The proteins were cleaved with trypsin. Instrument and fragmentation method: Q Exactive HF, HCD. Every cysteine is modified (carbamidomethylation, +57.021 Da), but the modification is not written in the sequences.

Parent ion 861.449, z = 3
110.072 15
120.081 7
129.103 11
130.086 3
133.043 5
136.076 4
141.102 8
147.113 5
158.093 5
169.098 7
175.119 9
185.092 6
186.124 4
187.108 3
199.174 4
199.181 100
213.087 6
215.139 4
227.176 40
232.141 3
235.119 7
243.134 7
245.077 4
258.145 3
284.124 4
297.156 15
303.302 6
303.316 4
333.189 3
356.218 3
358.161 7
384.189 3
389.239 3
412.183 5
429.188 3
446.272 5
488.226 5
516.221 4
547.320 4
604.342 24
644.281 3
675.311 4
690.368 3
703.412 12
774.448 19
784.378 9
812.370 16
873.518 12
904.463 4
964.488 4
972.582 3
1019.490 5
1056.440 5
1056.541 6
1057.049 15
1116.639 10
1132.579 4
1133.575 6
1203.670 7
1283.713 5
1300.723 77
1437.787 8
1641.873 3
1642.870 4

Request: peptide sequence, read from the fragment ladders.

The precursor at m/z 861.449, charge 3+, has a neutral mass of 2581.325 Da.

y ions in order from the C-terminus, measured from water plus a proton (19.018):
y1 175.119: +156.101 = R
y2 232.141: +57.022 = G
y3 333.189: +101.048 = T
y4 446.272: +113.083 = L/I
y5 547.320: +101.048 = T
y6 604.342: +57.022 = G
y7 703.412: +99.070 = V
y8 774.448: +71.036 = A
y9 873.518: +99.070 = V
y10 972.582: +99.064 = V
y12 1116.639: +144.057 = possibly G + S (order not shown)
y13 1203.670: +87.031 = S
y14 1300.723: +97.053 = P
y15 1437.787: +137.064 = H
y17 1641.873: +204.086 = possibly F + G (order not shown)
Final y -> MH+: 940.46 = unidentified residues

In the b series, reading runs from the N-terminus and begins at a proton (1.007):
b2 227.176: +226.169 = perhaps L/I + L/I
b3 356.218: +129.042 = E

Across the two ladders, b 356.218 to the complement of y 1641.873: 585.25 = unidentified residues

From these steps alone: [226.169 Da]E[585.25 Da][204.086 Da]HPS[144.057 Da]VVAVGTLTGR. Mass does not tell L from I, so L stands for either.

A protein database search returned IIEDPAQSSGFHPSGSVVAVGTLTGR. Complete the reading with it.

Gap 226.169 -> II (226.168)
Gap 585.25 -> DPAQSS (585.239)
Gap 204.086 -> GF (204.090)
Gap 144.057 -> GS (144.053)
Whole peptide: calculated 2581.314 Da, measured 2581.325.

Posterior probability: 0.99
Matched peaks:
ion	m/z
a2	199.181
y14	1300.723
b2	227.176
y6	604.342
y8	774.448
imm(H)	110.072
y22^2 M+1	1057.049
int PAQ	297.156
y7	703.412
y9	873.518
y12	1116.639
y1	175.119
y15	1437.787
int PA-CO	141.102
int IED	358.161
int PA	169.098
imm(F)	120.081
y13	1203.670
int HP	235.119
int IE	243.134
y22^2	1056.541
int DP	213.087
int PS	185.092
y1-NH3	158.093
y4	446.272
int DPAQ	412.183
int TL	215.139
y17 M+1	1642.870
y5	547.320
int ED	245.077
int DPA	284.124
int PAQS	384.189
int SGFH	429.188
y17	1641.873
int VGT	258.145
int SV	187.108
y10	972.582
b3	356.218
y2	232.141
y3	333.189